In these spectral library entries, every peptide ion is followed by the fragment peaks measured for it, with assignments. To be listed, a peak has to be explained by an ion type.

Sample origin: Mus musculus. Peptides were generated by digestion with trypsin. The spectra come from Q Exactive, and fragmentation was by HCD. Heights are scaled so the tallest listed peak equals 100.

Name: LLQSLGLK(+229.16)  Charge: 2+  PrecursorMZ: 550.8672
101.071	45	immonium Q
173.128	4	int SL-CO
188.103	6	int QS-CO
198.087	21	int QS-H2O
199.180	48	a(2)
201.123	5	int SL
216.098	12	int QS
227.175	17	b(2)
230.170	74	tag ion
242.149	14	int LQ
311.171	16	int LQS-H2O
329.181	7	int LQS
355.233	6	b(3)
376.275	86	y(1)
424.255	6	b(4)-H2O
428.776	12	y(6)-H2O²⁺
489.359	25	y(2)
546.380	100	y(3)
659.463	29	y(4)
746.495	44	y(5)
857.528	7	y(6)-NH3
874.554	7	y(6)
Conf.: 99%

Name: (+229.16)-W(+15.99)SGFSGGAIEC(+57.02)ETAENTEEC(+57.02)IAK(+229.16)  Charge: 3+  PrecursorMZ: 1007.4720
102.055	15	immonium E
133.043	21	immonium C(cam)
173.092	8	int TA
198.087	5	int NT-H2O
201.087	7	int AE
213.087	10	int ET-H2O
216.097	11	int NT
230.170	59	tag ion
231.097	10	int ET
243.134	6	int IE
272.069	19	int EC(+57.02)-H2O
290.080	22	int EC(+57.02)
373.117	19	int C(+57.02)ET-H2O
376.275	68	y(1)
391.127	7	int C(+57.02)ET
432.244	7	b(1)
447.312	100	y(2)
560.396	28	y(3)
695.371	8	a(4)
720.426	36	y(4)
723.365	16	b(4)
810.396	12	b(5)
831.458	9	y(5)-H2O
849.469	29	y(5)
867.417	6	b(6)
924.440	26	b(7)
967.480	15	a(8)
977.464	15	b(8)-H2O
978.514	18	y(6)
995.476	65	b(8)
1079.559	11	y(7)
1090.550	7	b(9)-H2O
1108.561	35	b(9)
1176.576	6	y(8)-NH3
1193.604	16	y(8)
1219.588	8	b(10)-H2O
1237.603	36	b(10)
1322.645	8	y(9)
1397.634	6	b(11)
1526.678	8	b(12)
Conf.: 90%

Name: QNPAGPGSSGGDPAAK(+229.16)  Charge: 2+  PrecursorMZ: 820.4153
101.071	2	a(1)
141.102	3	int PA-CO
155.081	5	int GP
169.097	4	int PA
212.103	4	int NP
224.103	2	int PGS-H2O
225.098	10	b(2)-H2O
226.082	7	b(2)-NH3
226.118	8	int PAG
230.170	8	tag ion
242.113	3	int PGS
243.108	13	b(2)
283.140	2	int NPA
299.134	2	int GPGS
322.150	2	b(3)-H2O
323.134	15	b(3)-NH3
340.161	5	b(3)
376.275	15	y(1)
380.192	2	int PAGPG
393.187	4	b(4)-H2O
394.171	8	b(4)-NH3
447.312	13	y(2)
450.209	2	b(5)-H2O
451.192	4	b(5)-NH3
468.219	2	b(5)
518.349	4	y(3)
577.803	2	y(11)-H2O²⁺
586.808	10	y(11)²⁺
597.391	2	y(4)-H2O
615.318	6	y(12)²⁺
615.401	100	y(4)
699.363	7	y(14)²⁺
730.428	4	y(5)
787.449	5	y(6)
811.408	2	precursor-H2O²⁺
844.471	11	y(7)
931.502	11	y(8)
1018.536	4	y(9)
1075.556	4	y(10)
1172.611	10	y(11)
1229.630	8	y(12)
1300.667	2	y(13)
1397.719	2	y(14)
Conf.: 99%

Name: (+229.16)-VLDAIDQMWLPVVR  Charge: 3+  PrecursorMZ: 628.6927
101.071	16	immonium Q
104.053	28	immonium M
158.092	7	y(1)-NH3
159.091	87	immonium W
169.133	21	int PV-CO
175.118	49	y(1)
197.128	27	int PV
211.144	5	int LP
229.118	11	int LD
230.170	18	tag ion
235.657	9	y(4)²⁺
244.092	30	int DQ
257.160	20	y(2)-NH3
272.175	11	int WL-CO
274.186	10	y(2)
290.131	8	int MW-CO
296.196	11	int PVV
300.154	4	int LDA
300.170	5	int WL
301.243	12	a(1)
310.211	4	int LPV
318.126	8	int MW
329.238	25	b(1)
356.228	3	y(3)-NH3
373.255	6	y(3)
375.132	3	int DQM
442.321	14	b(2)
453.281	26	y(4)-NH3
470.307	95	y(4)
557.348	100	b(3)
566.364	4	y(5)-NH3
583.391	45	y(5)
713.474	7	a(5)
741.469	34	b(5)
769.470	62	y(6)
856.495	40	b(6)
900.510	19	y(7)
956.559	5	a(7)
984.553	27	b(7)
1011.542	6	y(8)-NH3
1028.569	5	y(8)
1115.594	7	b(8)
1143.596	4	y(9)
Conf.: 99%